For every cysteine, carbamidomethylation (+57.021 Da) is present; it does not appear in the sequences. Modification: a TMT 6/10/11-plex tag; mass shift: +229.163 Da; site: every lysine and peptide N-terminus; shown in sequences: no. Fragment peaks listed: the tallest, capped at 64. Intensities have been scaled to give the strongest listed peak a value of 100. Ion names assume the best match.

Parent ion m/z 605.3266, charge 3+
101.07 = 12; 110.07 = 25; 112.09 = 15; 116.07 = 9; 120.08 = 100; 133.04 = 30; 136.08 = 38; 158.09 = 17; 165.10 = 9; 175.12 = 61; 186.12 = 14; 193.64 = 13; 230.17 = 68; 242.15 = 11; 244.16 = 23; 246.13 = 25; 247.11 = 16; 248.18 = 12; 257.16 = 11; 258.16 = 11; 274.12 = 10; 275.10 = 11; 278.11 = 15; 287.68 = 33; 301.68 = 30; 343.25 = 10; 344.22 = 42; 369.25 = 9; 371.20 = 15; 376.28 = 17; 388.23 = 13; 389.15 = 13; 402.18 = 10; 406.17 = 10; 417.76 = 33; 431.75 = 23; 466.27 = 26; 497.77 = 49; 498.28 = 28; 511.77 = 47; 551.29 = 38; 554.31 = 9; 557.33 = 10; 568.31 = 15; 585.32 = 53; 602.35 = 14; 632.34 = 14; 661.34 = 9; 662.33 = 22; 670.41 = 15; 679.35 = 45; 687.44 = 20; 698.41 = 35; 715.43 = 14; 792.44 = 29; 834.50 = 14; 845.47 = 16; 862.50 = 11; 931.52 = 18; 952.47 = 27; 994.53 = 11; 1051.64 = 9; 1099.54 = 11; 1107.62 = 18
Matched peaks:
- y1, 175.12
- y3, 388.23
- y4, 551.29
- y5, 679.35
- y6, 792.44
- y7, 952.47
- y8, 1099.54
- b1 2+, 193.64
- b2 2+, 258.16
- b3, 602.35
- b3 2+, 301.68
- b4, 715.43
- b5, 862.50
- b5 2+, 431.75
- b6 2+, 511.77
- b7 2+, 568.31
- b8 2+, 632.34
- y1-NH3, 158.09
- y2-NH3, 257.16
- y3-NH3, 371.20
- y5-NH3, 662.33
- b3-NH3, 585.32
- b4-NH3, 698.41
- b5-NH3, 845.47
- a4, 687.44
- a5, 834.50
- internal-IQ, 242.15
- internal-CI-CO, 246.13
- internal-CI, 274.12
- internal-YN, 278.11
- internal-CIQ, 402.18
- internal-QYN, 406.17
- imm Q, 101.07
- imm R-NH3, 112.09
- imm F, 120.08
- imm C(cam), 133.04
- imm Y, 136.08
- cleaved tag, 230.17
Top hit: RESIFCIQYNVR
Probability correct: 99%
Next best: none
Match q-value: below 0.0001

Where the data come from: Organism of origin: Mus musculus. The sample: material: skeletal muscle. For digestion, trypsin was used. Instrument = Q Exactive HF.